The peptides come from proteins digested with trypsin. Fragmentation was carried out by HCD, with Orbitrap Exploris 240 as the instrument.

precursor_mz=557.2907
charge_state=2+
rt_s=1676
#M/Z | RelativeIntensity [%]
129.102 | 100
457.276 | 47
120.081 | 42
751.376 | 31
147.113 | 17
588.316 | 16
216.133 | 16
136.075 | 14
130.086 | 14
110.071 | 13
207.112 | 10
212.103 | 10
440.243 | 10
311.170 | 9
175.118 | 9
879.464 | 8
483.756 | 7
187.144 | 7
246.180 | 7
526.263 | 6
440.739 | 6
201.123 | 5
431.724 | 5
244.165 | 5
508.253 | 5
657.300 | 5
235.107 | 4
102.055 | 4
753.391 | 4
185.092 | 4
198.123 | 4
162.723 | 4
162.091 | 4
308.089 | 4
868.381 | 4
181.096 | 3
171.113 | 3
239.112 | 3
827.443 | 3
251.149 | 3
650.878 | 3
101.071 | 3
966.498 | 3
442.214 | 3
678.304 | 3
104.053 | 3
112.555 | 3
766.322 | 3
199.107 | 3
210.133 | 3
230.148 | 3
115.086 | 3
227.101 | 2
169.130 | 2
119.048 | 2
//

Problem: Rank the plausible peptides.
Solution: FSKYMPNVK
Confidence: confident, 99%

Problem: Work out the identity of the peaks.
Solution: immonium M = 104.05, immonium F = 120.08, y_1-H2O+ = 129.10, y_1-NH3+ = 130.09, immonium Y = 136.08, y_1+ = 147.11, internal SK-H2O = 198.12, a_2+ = 207.11, internal PN = 212.10, internal SK = 216.13, b_2+ = 235.11, y_2+ = 246.18, internal PNV = 311.17, y_7-NH3++ = 431.72, y_7++ = 440.24, internal MPNV = 442.21, y_4+ = 457.28, y_8++ = 483.76, b_4-H2O+ = 508.25, b_4+ = 526.26, y_5+ = 588.32, b_5+ = 657.30, y_6+ = 751.38, y_7+ = 879.46, y_8+ = 966.50

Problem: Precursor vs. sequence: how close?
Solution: Theory gives m/z 557.2917; the error is then -1.8 ppm.